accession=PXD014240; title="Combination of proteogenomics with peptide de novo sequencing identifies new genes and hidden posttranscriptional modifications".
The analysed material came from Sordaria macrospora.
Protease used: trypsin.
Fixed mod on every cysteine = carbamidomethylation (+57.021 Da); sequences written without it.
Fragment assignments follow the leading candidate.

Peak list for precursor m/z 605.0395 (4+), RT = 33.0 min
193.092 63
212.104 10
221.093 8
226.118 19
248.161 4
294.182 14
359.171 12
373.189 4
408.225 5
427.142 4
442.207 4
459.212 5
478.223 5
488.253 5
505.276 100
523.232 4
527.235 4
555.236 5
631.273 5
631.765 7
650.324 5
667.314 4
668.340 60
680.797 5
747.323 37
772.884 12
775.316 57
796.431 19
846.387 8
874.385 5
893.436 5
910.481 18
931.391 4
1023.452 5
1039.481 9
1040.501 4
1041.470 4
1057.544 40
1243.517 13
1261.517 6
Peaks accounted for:
| m/z | ion |
|---|---|
| 294.182 | y2 +FK |
| 408.225 | y3 +N |
| 505.276 | y4 +P |
| 668.340 | y5 +Y |
| 796.431 | y6 +K |
| 910.481 | y7 +N |
| 1057.544 | y8 +F |
| 221.093 | b2 +GY |
| 478.223 | b4 +KE |
| 775.316 | b6 +CH |
| 874.385 | b7 +V |
| 931.391 | b8 +G |
| 1261.517 | b12 |
| 631.273 | b12++ |
| 680.797 | b13++ +V |
| 488.253 | y4-NH3 |
| 893.436 | y7-NH3 |
| 1040.501 | y8-NH3 |
| 1243.517 | b12-H2O |
| 747.323 | a6 |
| 846.387 | a7 |
| 212.104 | internal PN |
| 359.171 | internal PNF |
| 427.142 | internal ECH |
| 555.236 | internal KECH |
Top candidate: GYKECHVGADGSVFNKYPNFK
Confidence in the match: secure
Mods: only the fixed ones
Calculated mass: 2416.1270 Da
Backbone bonds with an ion: 13 of 20
Residues the ladder does not order: G1-Y2, K3-E4, C5-H6, A9-S12, F20-K21